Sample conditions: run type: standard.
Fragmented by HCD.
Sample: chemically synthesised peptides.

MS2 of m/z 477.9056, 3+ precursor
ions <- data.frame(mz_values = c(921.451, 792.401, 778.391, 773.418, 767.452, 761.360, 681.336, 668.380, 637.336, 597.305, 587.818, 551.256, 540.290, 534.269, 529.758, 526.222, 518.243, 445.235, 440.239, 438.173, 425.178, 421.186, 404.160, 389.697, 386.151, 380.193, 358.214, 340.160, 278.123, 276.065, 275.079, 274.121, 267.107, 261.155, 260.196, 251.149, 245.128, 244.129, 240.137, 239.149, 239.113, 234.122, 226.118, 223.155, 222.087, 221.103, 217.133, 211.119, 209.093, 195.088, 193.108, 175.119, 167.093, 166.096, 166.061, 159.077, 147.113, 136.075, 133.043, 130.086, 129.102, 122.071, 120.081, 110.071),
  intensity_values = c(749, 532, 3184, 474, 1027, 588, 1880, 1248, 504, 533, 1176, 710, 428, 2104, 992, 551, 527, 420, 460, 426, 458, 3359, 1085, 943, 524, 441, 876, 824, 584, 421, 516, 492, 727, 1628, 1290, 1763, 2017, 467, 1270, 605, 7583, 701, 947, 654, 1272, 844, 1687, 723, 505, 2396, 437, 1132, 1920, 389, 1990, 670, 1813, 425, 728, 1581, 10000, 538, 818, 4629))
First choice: THTGEKPFIC[Carbamidomethyl]NK - 99%
PTMs: carbamidomethylation on C10
Error: -1.9 ppm
Matched intensity: 64%
Bond coverage: 9 of 11
Neutral mass: 1430.695 Da
Order not shown by the fragments: T1-H2, G4-E5
Peaks accounted for:
110.071: imm. H
120.081: imm. F
129.102: y1-H2O
130.086: y1-NH3
133.043: imm. C(cam)
147.113: y1
159.077: internal TG
211.119: a2
217.133: internal PF-CO
221.103: b2-H2O
239.113: b2
244.129: y2-NH3
245.128: internal PF
261.155: y2
274.121: internal IC[Carbamidomethyl]
275.079: internal C[Carbamidomethyl]N
340.160: b3
358.214: internal PFI
389.697: y6++
404.160: y3-NH3
421.186: y3
425.178: internal HTGE
445.235: y7-NH3++
518.243: internal PFIC[Carbamidomethyl]
526.222: b5
534.269: y4
597.305: y10++
681.336: y5
761.360: y6-NH3
778.391: y6